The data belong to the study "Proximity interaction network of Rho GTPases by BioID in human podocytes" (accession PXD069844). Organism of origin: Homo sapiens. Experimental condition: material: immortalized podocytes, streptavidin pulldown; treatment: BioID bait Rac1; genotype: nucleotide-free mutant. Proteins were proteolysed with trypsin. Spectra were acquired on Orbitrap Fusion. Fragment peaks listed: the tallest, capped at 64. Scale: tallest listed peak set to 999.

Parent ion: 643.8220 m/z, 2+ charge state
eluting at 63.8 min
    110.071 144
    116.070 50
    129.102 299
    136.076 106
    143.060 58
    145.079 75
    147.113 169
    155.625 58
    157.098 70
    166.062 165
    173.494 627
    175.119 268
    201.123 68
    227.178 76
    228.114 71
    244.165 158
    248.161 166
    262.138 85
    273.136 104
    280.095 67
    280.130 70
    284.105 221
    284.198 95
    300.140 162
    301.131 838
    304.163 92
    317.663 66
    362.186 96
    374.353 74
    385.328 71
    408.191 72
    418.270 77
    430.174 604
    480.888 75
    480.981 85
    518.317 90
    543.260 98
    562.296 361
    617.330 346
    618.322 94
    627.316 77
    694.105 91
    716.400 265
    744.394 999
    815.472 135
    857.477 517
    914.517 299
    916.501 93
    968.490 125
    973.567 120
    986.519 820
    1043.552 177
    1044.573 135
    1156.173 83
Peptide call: YHELPTLEER (confidence 0.99)
PTMs: none
Explained intensity: 47%
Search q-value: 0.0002
Protein: Nectin-2 (NECTIN2, Q92692)
Residues: 454-463
Species: Homo sapiens
Marked peaks: 110.071 = imm. H | 136.076 = imm. Y | 175.119 = y1 | 273.136 = a2 | 301.131 = b2 | 304.163 = y2 | 430.174 = b3 | 543.260 = b4 | 562.296 = y9(2+) | 744.394 = y6 | 857.477 = y7 | 986.519 = y8